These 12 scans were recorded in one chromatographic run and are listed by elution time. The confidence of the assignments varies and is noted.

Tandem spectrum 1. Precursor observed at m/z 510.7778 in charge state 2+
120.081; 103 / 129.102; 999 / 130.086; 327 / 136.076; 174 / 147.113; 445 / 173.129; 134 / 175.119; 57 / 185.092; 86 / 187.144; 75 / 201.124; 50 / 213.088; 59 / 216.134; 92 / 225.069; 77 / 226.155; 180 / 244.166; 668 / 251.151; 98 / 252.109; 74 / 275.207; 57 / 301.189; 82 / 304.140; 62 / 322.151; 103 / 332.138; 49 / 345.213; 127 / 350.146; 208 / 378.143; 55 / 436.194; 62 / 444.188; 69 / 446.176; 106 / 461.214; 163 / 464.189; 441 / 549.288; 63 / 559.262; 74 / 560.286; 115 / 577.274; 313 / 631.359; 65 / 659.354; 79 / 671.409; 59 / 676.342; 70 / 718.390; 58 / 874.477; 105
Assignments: 147.11 y1+, 244.17 y2+, 345.21 y3+, 671.41 y6+, 213.09 b2+, 350.15 b3+, 464.19 b4+, 577.27 b5+, 676.34 b6+, 129.10 y1-H2O+, 130.09 y1-NH3+, 226.16 y2-H2O+, 332.14 b3-H2O+, 446.18 b4-H2O+, 559.26 b5-H2O+, 185.09 a2+, 322.15 a3+, 436.19 a4+, 173.13 int VT-CO, 201.12 int VT, 252.11 int HN
Putative peptide: [Delta:H(2)C(2)]-EGHNLVTPK
Reliability: 90%
Runners-up: none
PTMs: an acetaldehyde adduct on the N-terminus
Calculated mass: 1019.5400 Da
Bonds covered: 7 of 8
Protein: Trypsin domain/PDZ domain protein (TDE_2300, Q73KB9)
Order not fixed by the main ion series: E1-G2

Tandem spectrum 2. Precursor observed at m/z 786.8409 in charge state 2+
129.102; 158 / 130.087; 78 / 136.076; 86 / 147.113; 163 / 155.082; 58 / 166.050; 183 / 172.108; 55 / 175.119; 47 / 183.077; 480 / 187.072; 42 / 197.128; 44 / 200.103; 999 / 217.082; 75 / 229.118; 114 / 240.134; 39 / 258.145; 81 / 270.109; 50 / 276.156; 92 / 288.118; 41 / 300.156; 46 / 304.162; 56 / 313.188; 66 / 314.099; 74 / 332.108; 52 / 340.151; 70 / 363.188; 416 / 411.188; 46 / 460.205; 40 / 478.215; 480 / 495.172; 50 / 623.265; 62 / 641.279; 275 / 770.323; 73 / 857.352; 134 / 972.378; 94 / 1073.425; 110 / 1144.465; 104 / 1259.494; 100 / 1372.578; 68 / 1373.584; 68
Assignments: 147.11 y1+, 276.16 y2+, 363.19 y3+, 478.22 y4+, 641.28 y5+, 770.32 y6+, 857.35 y7+, 972.38 y8+, 1073.43 y9+, 1144.47 y10+, 1259.49 y11+, 1372.58 y12+, 200.10 b2+, 313.19 b3+, 129.10 y1-H2O+, 130.09 y1-NH3+, 258.15 y2-H2O+, 460.21 y4-H2O+, 623.27 y5-H2O+, 183.08 b2-NH3+, 411.19 b4-NH3+, 172.11 a2+, 187.07 int DA, 217.08 int TD, 229.12 int LD, 270.11 int DAT-H2O, 288.12 int DAT, 300.16 int LDA, 314.10 int DSE-H2O, 332.11 int DSE, 495.17 int DSEY, 136.08 immonium Y, 1373.58 y12+ iso1
Putative peptide: AQLDATDSEYDSEK via the M+1 peak
Reliability: 99%
Runners-up: none
PTMs: none
Elemental formula: C64H98N16O30
Calculated mass: 1570.6635 Da
Bonds covered: 12 of 13
Protein: Chaperonin GroEL (groEL, Q73NH7)
Order not fixed by the main ion series: A1-Q2

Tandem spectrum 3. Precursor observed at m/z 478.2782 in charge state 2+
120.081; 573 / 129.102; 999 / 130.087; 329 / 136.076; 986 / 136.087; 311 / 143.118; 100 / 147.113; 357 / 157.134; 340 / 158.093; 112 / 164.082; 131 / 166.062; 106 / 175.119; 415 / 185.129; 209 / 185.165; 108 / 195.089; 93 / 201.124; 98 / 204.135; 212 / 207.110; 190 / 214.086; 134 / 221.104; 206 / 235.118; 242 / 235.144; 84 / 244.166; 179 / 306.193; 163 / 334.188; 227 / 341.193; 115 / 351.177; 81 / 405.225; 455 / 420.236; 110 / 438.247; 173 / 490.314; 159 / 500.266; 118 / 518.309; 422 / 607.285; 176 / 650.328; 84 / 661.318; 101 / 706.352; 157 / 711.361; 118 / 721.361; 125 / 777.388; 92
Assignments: 147.11 y1+, 204.14 y2+, 341.19 y3+, 438.25 y4+, 164.08 b1+, 221.10 b2+, 334.19 b3+, 405.23 b4+, 518.31 b5+, 129.10 y1-H2O+, 130.09 y1-NH3+, 420.24 y4-H2O+, 136.09 a1+, 306.19 a3+, 490.31 a5+
Putative peptide: [Delta:H(2)C(2)]-HGIAIPHGK
Reliability: 90%
Runners-up: none
PTMs: an acetaldehyde adduct on the N-terminus
Calculated mass: 954.5399 Da
Bonds covered: 8 of 8
Protein: PTS system, IIA component (TDE_0062, Q73RM6)
Order not fixed by the main ion series: none

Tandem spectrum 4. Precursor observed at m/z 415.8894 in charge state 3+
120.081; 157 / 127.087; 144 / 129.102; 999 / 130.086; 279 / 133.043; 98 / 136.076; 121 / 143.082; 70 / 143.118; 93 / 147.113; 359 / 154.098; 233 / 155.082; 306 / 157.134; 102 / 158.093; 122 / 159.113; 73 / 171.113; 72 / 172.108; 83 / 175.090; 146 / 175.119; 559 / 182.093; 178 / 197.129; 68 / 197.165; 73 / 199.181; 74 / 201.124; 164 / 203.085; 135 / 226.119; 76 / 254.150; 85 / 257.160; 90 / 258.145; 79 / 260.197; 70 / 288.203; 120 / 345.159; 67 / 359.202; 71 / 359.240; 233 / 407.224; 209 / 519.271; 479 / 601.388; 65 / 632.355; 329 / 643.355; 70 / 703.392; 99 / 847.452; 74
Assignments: 147.11 y1+, 847.45 y8+, 203.09 b2+, 129.10 y1-H2O+, 130.09 y1-NH3+, 201.12 y3-NH3++, 175.09 a2+
Putative peptide: MAVPGATEAE[Methyl]KK
Reliability: 15%
Runners-up: MAVPGATE[Methyl]AEKK (15%)
The doubt is over which residue is modified.

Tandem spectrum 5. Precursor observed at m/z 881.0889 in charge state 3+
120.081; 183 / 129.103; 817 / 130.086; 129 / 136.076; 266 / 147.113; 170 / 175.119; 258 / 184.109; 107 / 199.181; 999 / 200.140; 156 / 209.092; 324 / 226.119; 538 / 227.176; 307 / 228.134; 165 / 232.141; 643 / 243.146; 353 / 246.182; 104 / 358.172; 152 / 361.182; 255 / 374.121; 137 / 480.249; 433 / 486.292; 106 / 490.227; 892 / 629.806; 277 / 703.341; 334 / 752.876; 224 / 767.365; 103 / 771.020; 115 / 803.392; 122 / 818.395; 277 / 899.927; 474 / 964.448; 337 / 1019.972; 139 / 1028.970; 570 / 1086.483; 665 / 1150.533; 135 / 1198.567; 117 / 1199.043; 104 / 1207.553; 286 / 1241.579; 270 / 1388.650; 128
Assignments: 175.12 y1+, 232.14 y2+, 361.18 y3+, 490.23 y4+, 803.39 y7+, 480.25 y8++, 629.81 y11++, 703.34 y12++, 752.88 y13++, 818.40 y14++, 899.93 y15++, 964.45 y16++, 1028.97 y17++, 1086.48 y18++, 1150.53 y19++, 1207.55 y20++, 227.18 b2+, 1241.58 y11-NH3+, 1388.65 y12-NH3+, 1019.97 y17-H2O++, 1199.04 y20-NH3++, 199.18 a2+, 200.14 int IN-CO, 228.13 int IN, 243.15 int NK, 358.17 int NKD, 374.12 int DEE, 120.08 immonium F, 136.08 immonium Y
Putative peptide: LINKDEEYMVFPSDRVVDEEGR via the M+1 peak
Reliability: 60%
Runners-up: LIN[Deamidated]KDEEYMVFPSDRVVDEEGR (30%)
A deamidated peptide is hard to tell from a heavier isotope of the unmodified one.
Protein: Conserved domain protein (TDE_1664, Q73M46)

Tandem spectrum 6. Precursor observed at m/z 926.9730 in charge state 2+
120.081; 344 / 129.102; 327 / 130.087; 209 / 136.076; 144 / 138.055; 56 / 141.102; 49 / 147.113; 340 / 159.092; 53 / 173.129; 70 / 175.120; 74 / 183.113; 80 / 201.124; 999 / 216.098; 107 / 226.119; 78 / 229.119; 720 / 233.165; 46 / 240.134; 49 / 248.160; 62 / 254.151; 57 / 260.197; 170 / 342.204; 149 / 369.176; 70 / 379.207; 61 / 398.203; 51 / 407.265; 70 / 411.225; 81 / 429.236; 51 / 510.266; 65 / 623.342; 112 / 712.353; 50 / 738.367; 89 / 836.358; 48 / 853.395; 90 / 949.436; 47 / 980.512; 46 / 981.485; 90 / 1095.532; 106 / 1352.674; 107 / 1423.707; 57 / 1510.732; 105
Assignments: 147.11 y1+, 260.20 y2+, 407.27 y3+, 623.34 y5+, 738.37 y6+, 853.40 y7+, 981.49 y8+, 1095.53 y9+, 1352.67 y12+, 1423.71 y13+, 712.35 y13++, 1510.73 y14+, 229.12 b2+, 342.20 b3+, 429.24 b4+, 129.10 y1-H2O+, 130.09 y1-NH3+, 836.36 y7-NH3+, 411.23 b4-H2O+, 201.12 a2+, 216.10 int SAG, 120.08 immonium F
Putative peptide: DILSAGSLNKDDSEFIK via the M+1 peak
Reliability: 99%
Runners-up: none
PTMs: none
Elemental formula: C80H130N20O30
Calculated mass: 1850.9262 Da
Bonds covered: 12 of 16
Protein: tRNA modification GTPase MnmE (mnmE, Q73KN7)
Order not fixed by the main ion series: D1-I2, G6-L8, S13-E14

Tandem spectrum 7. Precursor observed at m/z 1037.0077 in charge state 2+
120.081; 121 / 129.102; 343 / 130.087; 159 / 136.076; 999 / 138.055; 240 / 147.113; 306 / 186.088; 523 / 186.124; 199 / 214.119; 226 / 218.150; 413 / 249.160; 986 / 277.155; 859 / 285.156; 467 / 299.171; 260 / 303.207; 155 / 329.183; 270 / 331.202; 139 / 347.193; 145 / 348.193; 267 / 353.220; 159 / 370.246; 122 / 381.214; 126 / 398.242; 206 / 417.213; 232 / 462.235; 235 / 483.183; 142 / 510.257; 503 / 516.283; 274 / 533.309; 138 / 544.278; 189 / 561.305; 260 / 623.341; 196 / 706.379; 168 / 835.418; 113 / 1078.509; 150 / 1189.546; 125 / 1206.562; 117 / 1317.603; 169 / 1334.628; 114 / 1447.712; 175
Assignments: 147.11 y1+, 218.15 y2+, 347.19 y3+, 510.26 y4+, 623.34 y5+, 277.16 b2+, 348.19 b3+, 462.24 b4+, 561.31 b5+, 129.10 y1-H2O+, 130.09 y1-NH3+, 329.18 y3-H2O+, 706.38 y6-CH4SO+, 835.42 y7-CH4SO+, 1078.51 y9-CH4SO+, 1206.56 y10-CH4SO+, 1334.63 y11-CH4SO+, 1447.71 y12-CH4SO+, 544.28 b5-NH3+, 249.16 a2+, 533.31 a5+, 186.09 int AN, 186.12 int NV-CO, 214.12 int NV, 285.16 int ANV, 299.17 int LAN, 398.24 int LANV, 136.08 immonium Y
Putative peptide: YLANVLQQNEEM[Oxidation]IYEAK via the M+1 peak
Reliability: 98%
Runners-up: none
PTMs: oxidation on M12
Elemental formula: C91H142N22O31S
Calculated mass: 2070.9932 Da
Bonds covered: 9 of 16
Protein: Uncharacterized protein (TDE_1128, Q73NM4)
Order not fixed by the main ion series: Y1-L2, L6-M12

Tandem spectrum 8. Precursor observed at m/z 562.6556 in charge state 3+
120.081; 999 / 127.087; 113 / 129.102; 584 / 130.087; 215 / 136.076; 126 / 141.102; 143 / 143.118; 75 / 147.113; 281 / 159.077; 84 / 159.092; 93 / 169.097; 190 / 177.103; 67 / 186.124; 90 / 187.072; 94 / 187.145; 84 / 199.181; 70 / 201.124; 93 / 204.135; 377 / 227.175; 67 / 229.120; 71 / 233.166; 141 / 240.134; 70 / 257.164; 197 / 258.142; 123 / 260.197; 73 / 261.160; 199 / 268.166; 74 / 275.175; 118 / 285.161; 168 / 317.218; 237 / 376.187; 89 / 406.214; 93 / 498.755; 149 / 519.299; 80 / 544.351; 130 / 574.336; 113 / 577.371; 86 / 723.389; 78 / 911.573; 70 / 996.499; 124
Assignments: 147.11 y1+, 204.14 y2+, 317.22 y3+, 577.37 y5+, 169.10 b2+, 268.17 b3+, 996.50 b10+, 498.76 b10++, 129.10 y1-H2O+, 130.09 y1-NH3+, 186.12 y2-H2O+, 141.10 a2+, 159.08 int EG-CO, 187.07 int EG, 199.18 int II-CO, 201.12 int LD-CO, 227.18 int II, 229.12 int LD, 233.17 int IF-CO, 261.16 int IF, 376.19 int DIF, 120.08 immonium F
Putative peptide: PAVKEGLDADIFIIGK
Reliability: 90%
Runners-up: none
PTMs: none
Elemental formula: C78H128N18O23
Calculated mass: 1684.9400 Da
Bonds covered: 7 of 15
Protein: Antigen, putative (TDE_2699, Q73J77)
Order not fixed by the main ion series: P1-A2, K4-D10, F12-I13

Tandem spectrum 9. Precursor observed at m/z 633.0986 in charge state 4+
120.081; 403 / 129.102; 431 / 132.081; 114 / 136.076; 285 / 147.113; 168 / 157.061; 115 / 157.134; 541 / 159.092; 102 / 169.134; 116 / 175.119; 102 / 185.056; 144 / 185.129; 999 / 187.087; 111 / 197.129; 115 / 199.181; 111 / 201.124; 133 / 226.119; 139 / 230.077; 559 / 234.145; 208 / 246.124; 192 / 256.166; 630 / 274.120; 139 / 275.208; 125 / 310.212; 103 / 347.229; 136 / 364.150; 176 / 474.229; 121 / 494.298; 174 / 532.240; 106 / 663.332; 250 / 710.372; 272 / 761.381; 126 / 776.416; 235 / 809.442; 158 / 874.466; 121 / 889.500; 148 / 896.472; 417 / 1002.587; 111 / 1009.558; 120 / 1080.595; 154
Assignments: 147.11 y1+, 275.21 y2+, 663.33 y6+, 776.42 y7+, 889.50 y8+, 1002.59 y9+, 274.12 b2+, 129.10 y1-H2O+, 246.12 a2+, 159.09 immonium W
Putative peptide: SWNKPVLLDTGSDILIISGEDKK via the M+1 peak
Reliability: 90%
Runners-up: none
PTMs: none
Elemental formula: C113H186N28O37
Calculated mass: 2527.3534 Da
Bonds covered: 7 of 22
Protein: Uncharacterized protein (TDE_0515, Q73QC8)
Order not fixed by the main ion series: S1-W2, N3-I14, S18-D21

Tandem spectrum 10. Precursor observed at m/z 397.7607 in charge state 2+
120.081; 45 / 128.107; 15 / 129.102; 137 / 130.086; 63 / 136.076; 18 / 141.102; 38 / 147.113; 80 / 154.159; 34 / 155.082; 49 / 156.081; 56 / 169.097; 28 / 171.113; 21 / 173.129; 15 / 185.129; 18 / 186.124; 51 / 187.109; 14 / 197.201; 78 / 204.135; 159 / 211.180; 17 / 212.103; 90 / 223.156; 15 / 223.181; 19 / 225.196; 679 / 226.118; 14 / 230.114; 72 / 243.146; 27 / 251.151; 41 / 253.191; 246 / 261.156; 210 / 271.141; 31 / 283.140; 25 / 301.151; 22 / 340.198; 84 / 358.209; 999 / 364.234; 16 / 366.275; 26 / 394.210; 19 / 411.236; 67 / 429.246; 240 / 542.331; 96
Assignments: 147.11 y1+, 204.14 y2+, 261.16 y3+, 358.21 y4+, 429.25 y5+, 542.33 y6+, 253.19 b2+, 366.28 b3+, 129.10 y1-H2O+, 130.09 y1-NH3+, 186.12 y2-H2O+, 187.11 y2-NH3+, 243.15 y3-H2O+, 340.20 y4-H2O+, 225.20 a2+, 141.10 int AP-CO, 155.08 int PG, 169.10 int AP, 185.13 int IA, 212.10 int PGG, 226.12 int APG, 283.14 int APGG
Putative peptide: [Delta:H(2)C(2)]-ILIAPGGK
Reliability: 90%
Runners-up: none
PTMs: an acetaldehyde adduct on the N-terminus
Calculated mass: 793.5062 Da
Bonds covered: 6 of 7
Protein: Protein-glutamate methylesterase/protein-glutamine glutaminase (cheB, P62646)
Order not fixed by the main ion series: I1-L2

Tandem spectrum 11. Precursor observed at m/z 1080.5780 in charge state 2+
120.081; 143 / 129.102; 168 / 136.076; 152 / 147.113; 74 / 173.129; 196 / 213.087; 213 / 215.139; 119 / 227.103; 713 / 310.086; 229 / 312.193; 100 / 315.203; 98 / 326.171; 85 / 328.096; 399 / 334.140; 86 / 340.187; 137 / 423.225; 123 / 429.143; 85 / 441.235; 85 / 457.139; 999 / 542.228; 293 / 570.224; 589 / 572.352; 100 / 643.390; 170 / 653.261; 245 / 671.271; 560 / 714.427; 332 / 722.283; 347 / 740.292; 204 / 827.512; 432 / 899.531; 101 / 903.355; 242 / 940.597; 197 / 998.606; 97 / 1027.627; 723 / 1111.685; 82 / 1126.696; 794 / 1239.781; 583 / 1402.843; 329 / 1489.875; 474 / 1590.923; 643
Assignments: 147.11 y1+, 315.20 y3+, 572.35 y5+, 643.39 y6+, 714.43 y7+, 827.51 y8+, 940.60 y9+, 1027.63 y10+, 1126.70 y11+, 1239.78 y12+, 1402.84 y13+, 1489.88 y14+, 1590.92 y15+, 328.10 b3+, 457.14 b4+, 570.22 b5+, 671.27 b6+, 129.10 y1-H2O+, 310.09 b3-H2O+, 653.26 b6-H2O+, 740.29 b7-H2O+, 903.36 b8-H2O+, 429.14 a4+, 542.23 a5+, 215.14 int IT, 227.10 int PE, 340.19 int PEI, 441.24 int PEIT, 136.08 immonium Y
Putative peptide: C[Pyro-carbamidomethyl]SPEITSYIVSIIAATRPAK
Reliability: 70%
Runners-up: none

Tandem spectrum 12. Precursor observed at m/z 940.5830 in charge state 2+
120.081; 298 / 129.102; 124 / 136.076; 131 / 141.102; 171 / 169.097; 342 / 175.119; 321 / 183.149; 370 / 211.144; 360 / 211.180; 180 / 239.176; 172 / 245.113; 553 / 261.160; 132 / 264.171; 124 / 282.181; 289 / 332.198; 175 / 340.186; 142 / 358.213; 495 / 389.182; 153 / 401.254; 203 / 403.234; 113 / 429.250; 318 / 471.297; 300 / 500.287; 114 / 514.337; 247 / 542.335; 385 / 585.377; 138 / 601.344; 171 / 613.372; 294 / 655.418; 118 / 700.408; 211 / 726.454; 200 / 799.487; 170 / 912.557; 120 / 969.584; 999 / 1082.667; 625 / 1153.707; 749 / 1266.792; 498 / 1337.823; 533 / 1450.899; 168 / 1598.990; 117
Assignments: 175.12 y1+, 601.34 y6+, 700.41 y7+, 799.49 y8+, 912.56 y9+, 969.58 y10+, 1082.67 y11+, 1153.71 y12+, 1266.79 y13+, 1337.82 y14+, 1450.90 y15+, 169.10 b2+, 282.18 b3+, 429.25 b4+, 542.34 b5+, 613.37 b6+, 726.45 b7+, 264.17 b3-H2O+, 141.10 a2+, 401.25 a4+, 514.34 a5+, 585.38 a6+, 183.15 int PI-CO, 211.14 int PI, 261.16 int IF, 332.20 int FLA, 358.21 int PIF, 471.30 int PIFL, 655.42 int PIFLAL, 120.08 immonium F
Putative peptide: APIFLALAIGLVVGGLAQR via the M+1 peak
Reliability: 99%
Runners-up: none
PTMs: none
Elemental formula: C89H151N23O21
Calculated mass: 1878.1455 Da
Bonds covered: 13 of 18
Protein: Conserved domain protein (TDE_2467, Q73JR7)
Order not fixed by the main ion series: A1-P2, G14-Q18

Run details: Source species: Treponema denticola ATCC 35405. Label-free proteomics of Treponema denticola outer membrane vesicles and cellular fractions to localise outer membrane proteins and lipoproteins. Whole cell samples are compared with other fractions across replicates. The protein sample was treated with trypsin for digestion. Instrument and fragmentation method: Q Exactive, HCD.